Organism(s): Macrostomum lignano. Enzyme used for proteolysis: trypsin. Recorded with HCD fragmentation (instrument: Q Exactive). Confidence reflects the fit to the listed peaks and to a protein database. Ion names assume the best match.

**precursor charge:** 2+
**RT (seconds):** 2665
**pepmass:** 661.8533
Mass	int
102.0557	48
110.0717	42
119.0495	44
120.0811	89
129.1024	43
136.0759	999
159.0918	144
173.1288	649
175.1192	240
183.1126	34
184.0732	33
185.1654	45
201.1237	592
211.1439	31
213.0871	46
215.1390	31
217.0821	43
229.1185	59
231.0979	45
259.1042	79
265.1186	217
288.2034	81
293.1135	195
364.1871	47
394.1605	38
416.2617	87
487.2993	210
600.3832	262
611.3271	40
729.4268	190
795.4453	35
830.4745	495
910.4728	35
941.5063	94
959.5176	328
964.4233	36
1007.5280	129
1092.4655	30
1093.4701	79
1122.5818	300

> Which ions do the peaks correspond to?
102.0557 -> imm(E); 136.0759 -> imm(Y); 173.1288 -> a2; 175.1192 -> y1; 183.1126 -> b2-H2O; 201.1237 -> b2; 213.0871 -> int ET-H2O; 231.0979 -> int ET; 265.1186 -> int YE-CO; 288.2034 -> y2; 293.1135 -> int YE; 364.1871 -> b3; 394.1605 -> int YET; 416.2617 -> y3; 487.2993 -> y4; 600.3832 -> y5; 729.4268 -> y6; 830.4745 -> y7; 941.5063 -> y8-H2O; 959.5176 -> y8; 1122.5818 -> y9

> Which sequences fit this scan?
SLYETELAQLR
Confidence: near certain

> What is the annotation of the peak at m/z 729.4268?
That's y6 at m/z 729.4268, in other words the last 6 residues (ELAQLR), charge 1+.

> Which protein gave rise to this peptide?
IF rod domain-containing protein (BOX15_Mlig002432g2, A0A267DRI3), residues 155 to 165; number of other genes with the same peptide: 3.

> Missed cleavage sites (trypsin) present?
No missed sites.